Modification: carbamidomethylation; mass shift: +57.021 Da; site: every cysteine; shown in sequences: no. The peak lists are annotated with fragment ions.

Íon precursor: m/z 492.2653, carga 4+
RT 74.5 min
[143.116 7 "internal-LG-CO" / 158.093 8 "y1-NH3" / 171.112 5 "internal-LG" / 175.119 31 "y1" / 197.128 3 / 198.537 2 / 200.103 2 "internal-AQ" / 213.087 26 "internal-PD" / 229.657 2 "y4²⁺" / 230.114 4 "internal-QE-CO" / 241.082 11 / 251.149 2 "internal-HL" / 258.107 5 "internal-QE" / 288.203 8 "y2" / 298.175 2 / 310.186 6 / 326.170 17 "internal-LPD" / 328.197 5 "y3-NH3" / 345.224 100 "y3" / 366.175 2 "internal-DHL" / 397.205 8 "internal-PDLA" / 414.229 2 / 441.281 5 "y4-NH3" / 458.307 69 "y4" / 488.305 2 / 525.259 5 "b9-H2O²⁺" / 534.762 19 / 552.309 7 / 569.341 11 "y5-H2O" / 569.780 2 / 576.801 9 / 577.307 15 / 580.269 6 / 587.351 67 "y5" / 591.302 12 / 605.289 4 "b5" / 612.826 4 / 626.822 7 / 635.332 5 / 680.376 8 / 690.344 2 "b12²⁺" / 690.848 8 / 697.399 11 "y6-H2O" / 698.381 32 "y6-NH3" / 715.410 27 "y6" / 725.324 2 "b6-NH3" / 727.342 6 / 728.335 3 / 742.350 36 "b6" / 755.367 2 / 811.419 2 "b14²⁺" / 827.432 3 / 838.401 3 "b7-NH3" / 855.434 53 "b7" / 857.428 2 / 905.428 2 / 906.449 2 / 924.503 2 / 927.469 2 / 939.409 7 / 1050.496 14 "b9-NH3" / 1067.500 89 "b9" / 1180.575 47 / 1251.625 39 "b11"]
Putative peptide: KFDVDHLPDLAQELGIR
Certainty: near certain, 99%
Modifications: none
Formula: C88H140N24O27
Monoisotopic mass: 1965.0320 Da
Matched intensity: 77%
Backbone bonds with an ion: 10 of 16
From protein: Thioredoxin domain-containing protein (SMACR_04684, A0A8S8ZNI7)
Organism: Sordaria macrospora
Peptide ends: one end was not made by the enzyme

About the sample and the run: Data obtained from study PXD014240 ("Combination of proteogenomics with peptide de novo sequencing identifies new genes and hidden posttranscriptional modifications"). Sample organism: Sordaria macrospora. Sample details: strain: R19027 (wild type); genotype: wild type; genome: PRJNA391581; material: mycelium; time: 7 days; medium: BMM liquid medium; method: trypsin digestion, pH 8. Proteins were proteolysed with trypsin.